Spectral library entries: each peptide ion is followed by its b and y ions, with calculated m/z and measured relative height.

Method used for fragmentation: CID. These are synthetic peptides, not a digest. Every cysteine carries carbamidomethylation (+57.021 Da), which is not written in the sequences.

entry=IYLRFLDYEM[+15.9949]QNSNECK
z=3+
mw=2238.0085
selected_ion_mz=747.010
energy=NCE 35
# m/z	intensité	attribution
218.597	1	y3^2+
277.155	15	b2
307.143	42	y2
319.134	2	y5^2+
347.208	2	b5^2+
376.156	1	y6^2+
390.239	9	b3
403.750	3	b6^2+
436.186	18	y3
440.185	14	y7^2+
461.263	6	b7^2+
513.703	55	y8^2+
542.795	16	b8^2+
546.340	22	b4
550.229	39	y4
578.224	24	y9^2+
607.316	46	b9^2+
637.261	75	y5
659.756	60	y10^2+
680.834	52	b10^2+
693.408	27	b5
717.269	89	y11^2+
751.304	8	y6
773.811	5	y12^2+
801.885	64	b12^2+
806.492	100	b6
845.401	49	b13^2+
847.345	12	y13^2+
879.362	55	y7
902.422	37	b14^2+
921.519	69	b7
925.396	20	y14^2+
966.943	90	b15^2+
981.938	99	y15^2+
1026.398	40	y8
1046.959	68	b16^2+
1063.469	21	y16^2+
1084.583	51	b8
1155.441	11	y9
1213.625	54	b9
1318.504	4	y10
1360.661	12	b10
1433.531	3	y11
1488.719	4	b11
1689.794	1	b13
$$$$

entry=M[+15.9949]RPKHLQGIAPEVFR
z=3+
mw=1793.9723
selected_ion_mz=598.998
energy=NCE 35
# m/z	intensité	attribution
175.119	4	y1
201.102	9	b3^2+
211.132	6	y3^2+
265.149	1	b4^2+
275.653	1	y4^2+
304.144	8	b2
322.187	5	y2
324.179	31	y5^2+
333.679	5	b5^2+
359.698	5	y6^2+
390.221	36	b6^2+
401.197	7	b3
416.240	3	y7^2+
421.256	24	y3
454.250	41	b7^2+
482.761	35	b8^2+
508.780	12	y9^2+
529.292	38	b4
539.303	62	b9^2+
550.298	15	y4
565.322	29	y10^2+
574.821	83	b10^2+
623.348	5	b11^2+
633.851	52	y11^2+
647.351	100	y5
666.350	33	b5
687.869	41	b12^2+
718.388	86	y6
737.403	16	b13^2+
746.425	22	y13^2+
779.435	21	b6
810.938	11	b14^2+
824.476	9	y14^2+
831.472	26	y7
888.494	89	y8
907.493	2	b7
964.515	1	b8
1016.552	33	y9
1077.599	1	b9
1129.636	8	y10
1148.636	3	b10
$$$$

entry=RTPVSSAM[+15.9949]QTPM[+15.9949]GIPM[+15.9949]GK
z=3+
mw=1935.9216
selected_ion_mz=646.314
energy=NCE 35
# m/z	intensité	attribution
204.134	1	y2
258.156	3	b2
271.158	1	b5^2+
281.157	1	y5^2+
350.193	1	b7^2+
351.170	2	y3
355.209	3	b3
383.185	2	y7^2+
423.711	7	b8^2+
431.712	45	y8^2+
448.222	98	y4
454.277	11	b4
482.236	8	y9^2+
487.740	9	b9^2+
538.264	53	b10^2+
541.309	4	b5
546.265	3	y10^2+
561.307	6	y5
618.328	11	y6
628.341	38	b6
655.301	1	y12^2+
660.308	5	b12^2+
688.818	3	b13^2+
698.817	1	y13^2+
699.378	7	b7
742.333	9	y14^2+
745.361	100	b14^2+
765.363	5	y7
791.867	2	y15^2+
793.887	2	b15^2+
840.394	6	y16^2+
846.414	8	b8
862.416	56	y8
867.405	8	b16^2+
890.918	1	y17^2+
895.915	1	b17^2+
963.464	4	y9
974.472	3	b9
1075.520	15	b10
1091.522	3	y10
1238.558	1	y11
$$$$

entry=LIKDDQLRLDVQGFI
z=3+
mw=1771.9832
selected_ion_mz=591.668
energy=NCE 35
# m/z	intensité	attribution
178.139	1	b3^2+
227.175	1	b2
279.170	2	y2
293.166	1	b5^2+
336.192	2	y3
355.270	1	b3
357.195	1	b6^2+
413.737	1	b7^2+
464.250	2	y4
470.297	2	b4
474.269	1	y8^2+
491.788	1	b8^2+
548.330	20	b9^2+
563.319	5	y5
585.324	1	b5
605.843	2	b10^2+
652.354	1	y11^2+
655.377	5	b11^2+
678.346	1	y6
709.867	1	y12^2+
713.383	1	b6
719.407	16	b12^2+
747.917	41	b13^2+
773.915	1	y13^2+
791.430	1	y7
821.452	100	b14^2+
826.467	1	b7
947.531	1	y8
982.568	1	b8
1060.615	1	y9
1095.652	1	b9
1210.679	1	b10
$$$$

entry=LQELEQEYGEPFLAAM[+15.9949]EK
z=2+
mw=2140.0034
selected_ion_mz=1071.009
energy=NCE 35
# m/z	intensité	attribution
371.193	4	b3
423.191	5	y3
484.277	3	b4
494.228	10	y4
526.260	1	y9^2+
565.265	15	y5
613.319	5	b5
678.349	9	y6
741.378	6	b6
825.417	2	y7
829.374	1	y14^2+
870.420	15	b7
885.916	2	y15^2+
922.470	100	y8
950.438	6	y16^2+
1014.467	2	y17^2+
1033.484	25	b8
1051.513	12	y9
1090.505	7	b9
1108.534	54	y10
1219.548	50	b10
1271.598	35	y11
1316.600	1	b11
1400.640	16	y12
1463.669	6	b12
1528.699	12	y13
1576.753	10	b13
1647.790	9	b14
1657.741	9	y14
1718.827	3	b15
1770.825	3	y15
1865.863	1	b16
1899.868	2	y16
1994.905	1	b17
$$$$

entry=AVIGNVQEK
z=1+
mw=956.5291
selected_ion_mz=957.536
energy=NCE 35
# m/z	intensité	attribution
276.155	1	y2
284.197	1	b3
341.218	1	b4
404.214	20	y3
455.261	8	b5
503.282	23	y4
554.330	28	b6
617.325	15	y5
674.347	74	y6
682.388	9	b7
787.431	100	y7
811.431	21	b8
886.499	4	y8
$$$$

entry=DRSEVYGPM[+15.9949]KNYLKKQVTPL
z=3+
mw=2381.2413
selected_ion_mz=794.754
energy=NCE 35
# m/z	intensité	attribution
229.155	7	y2
272.135	1	b2
294.143	1	b5^2+
330.202	6	y3
343.216	1	y6^2+
359.167	1	b3
404.185	1	b7^2+
407.263	1	y7^2+
429.271	1	y4
488.210	5	b4
526.229	1	b9^2+
545.337	1	y9^2+
557.329	1	y5
587.278	8	b5
590.277	1	b10^2+
602.358	6	y10^2+
647.298	6	b11^2+
666.406	2	y11^2+
685.424	11	y6
728.830	14	b12^2+
739.924	1	y12^2+
750.342	15	b6
785.372	14	b13^2+
788.450	1	y13^2+
807.363	14	b7
813.519	4	y7
816.961	4	y14^2+
849.419	6	b14^2+
898.492	2	y15^2+
904.416	1	b8
913.467	6	b15^2+
926.603	5	y8
948.027	2	y16^2+
977.496	5	b16^2+
1027.030	25	b17^2+
1051.451	4	b9
1056.064	8	y18^2+
1077.554	100	b18^2+
1089.667	4	y9
1179.546	4	b10
1203.710	5	y10
1293.589	1	b11
1331.805	1	y11
1456.653	1	b12
1478.840	1	y12
1632.914	1	y14
1697.832	1	b14
$$$$

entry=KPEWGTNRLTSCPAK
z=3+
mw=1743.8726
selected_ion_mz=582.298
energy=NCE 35
# m/z	intensité	attribution
178.102	1	b3^2+
218.150	1	y2
226.155	6	b2
238.120	1	y4^2+
271.142	1	b4^2+
281.636	1	y5^2+
299.653	1	b5^2+
315.203	6	y3
332.160	1	y6^2+
350.177	1	b6^2+
355.198	2	b3
388.702	1	y7^2+
407.198	1	b7^2+
466.753	1	y8^2+
475.233	2	y4
485.249	2	b8^2+
523.774	2	y9^2+
541.277	2	b4
562.265	7	y5
574.298	5	y10^2+
592.315	1	b10^2+
598.298	1	b5
602.809	12	y11^2+
635.831	3	b11^2+
663.313	4	y6
695.848	31	y12^2+
699.346	1	b6
715.846	20	b12^2+
760.370	58	y13^2+
764.372	3	b13^2+
776.397	5	y7
799.891	42	b14^2+
808.896	100	y14^2+
813.389	1	b7
932.498	1	y8
969.490	1	b8
1046.541	1	y9
1082.574	1	b9
1147.589	1	y10
1183.622	1	b10
1204.610	1	y11
1270.654	1	b11
1390.690	1	y12
1430.685	1	b12
$$$$